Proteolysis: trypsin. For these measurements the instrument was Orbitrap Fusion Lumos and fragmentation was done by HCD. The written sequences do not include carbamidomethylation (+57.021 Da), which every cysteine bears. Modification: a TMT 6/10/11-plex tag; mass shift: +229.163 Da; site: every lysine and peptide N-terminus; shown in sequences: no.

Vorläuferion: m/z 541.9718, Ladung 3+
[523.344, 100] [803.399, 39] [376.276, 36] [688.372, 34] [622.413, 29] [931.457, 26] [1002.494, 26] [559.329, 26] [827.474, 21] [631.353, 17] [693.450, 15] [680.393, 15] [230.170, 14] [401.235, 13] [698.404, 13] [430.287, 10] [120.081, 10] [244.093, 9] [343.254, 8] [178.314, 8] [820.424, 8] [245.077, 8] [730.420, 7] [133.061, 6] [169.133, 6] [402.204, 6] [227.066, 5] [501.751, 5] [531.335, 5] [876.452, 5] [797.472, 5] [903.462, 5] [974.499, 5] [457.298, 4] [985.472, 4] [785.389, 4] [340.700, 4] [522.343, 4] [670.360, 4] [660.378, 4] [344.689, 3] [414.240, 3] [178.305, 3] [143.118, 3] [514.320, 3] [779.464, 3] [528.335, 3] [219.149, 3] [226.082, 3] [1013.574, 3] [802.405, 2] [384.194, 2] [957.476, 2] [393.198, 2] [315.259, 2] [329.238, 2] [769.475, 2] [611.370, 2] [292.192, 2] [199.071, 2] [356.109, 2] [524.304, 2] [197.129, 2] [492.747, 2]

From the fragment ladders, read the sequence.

A neutral mass of 1622.894 Da follows from the precursor at m/z 541.9718 with charge 3+.

y series, read from the C-terminus, starting from water plus a proton (19.018):
y1 376.276: +357.258 = K(+229.16)
y2 523.344: +147.068 = F
y3 622.413: +99.069 = V
y4 693.450: +71.037 = A
Mass difference, last y ion to MH+: 930.45 = unidentified residues

Reading the b ions from the N-terminus, with a proton (1.007) as the start:
b1 343.254: +342.247 = L/I with the terminal +229.16
b2 430.287: +87.033 = S
b3 559.329: +129.042 = E
b4 688.372: +129.043 = E
b5 803.399: +115.027 = D
b6 931.457: +128.058 = Q
b7 1002.494: +71.037 = A
Step from the last b ion to MH+ less water: 603.40 = unidentified residues

Matched to LSEEDQAVFK, 1622.892 Da calc. The ladders do not distinguish L from I.

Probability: 99%
Annotation: imm F 120.08; int(ED-H2O) 227.07; intact tag 230.17; int(DQ) 244.09; int(ED) 245.08; a1 315.26; b1 343.25; y1 376.28; b2 430.29; y2 523.34; a3 531.34; b3 559.33; y3 622.41; a4 660.38; b4-H2O 670.36; b4 688.37; y4 693.45; b5-H2O 785.39; b5 803.40; a6 903.46; b6 931.46; a7 974.50; b7-NH3 985.47; b7 1002.49